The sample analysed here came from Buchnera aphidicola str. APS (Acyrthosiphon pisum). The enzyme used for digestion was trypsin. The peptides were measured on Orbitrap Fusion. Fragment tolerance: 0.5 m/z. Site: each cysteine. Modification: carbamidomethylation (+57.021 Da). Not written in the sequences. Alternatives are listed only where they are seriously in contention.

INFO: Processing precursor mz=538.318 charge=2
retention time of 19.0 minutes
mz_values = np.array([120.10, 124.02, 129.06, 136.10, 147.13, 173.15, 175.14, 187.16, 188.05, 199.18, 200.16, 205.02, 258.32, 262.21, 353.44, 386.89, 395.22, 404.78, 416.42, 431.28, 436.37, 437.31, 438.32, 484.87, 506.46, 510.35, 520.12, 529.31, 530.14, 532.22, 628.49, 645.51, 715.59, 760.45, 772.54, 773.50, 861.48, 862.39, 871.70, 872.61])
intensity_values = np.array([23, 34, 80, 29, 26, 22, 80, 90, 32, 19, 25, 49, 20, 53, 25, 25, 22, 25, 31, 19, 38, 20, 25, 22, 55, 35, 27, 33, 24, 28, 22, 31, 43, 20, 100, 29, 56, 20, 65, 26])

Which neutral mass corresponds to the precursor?
That works out to 1074.621 Da: (m/z − 1.00728) × 2.

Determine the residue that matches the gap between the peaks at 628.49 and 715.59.
The peaks are 87.10 apart, matching serine (S) with residue mass 87.03.

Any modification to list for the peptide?
Yes. Reportable: oxidation on M2.

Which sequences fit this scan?
GM[Oxidation]VGSVLLKR (very high, 99%)

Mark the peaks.
  175.14 y1+
  416.42 y3+
  628.49 y5+
  715.59 y6+
  772.54 y7+
  386.89 y7++
  871.70 y8+
  436.37 y8++
  205.02 b2+
  187.16 b2-H2O+
  872.61 y8+ M+1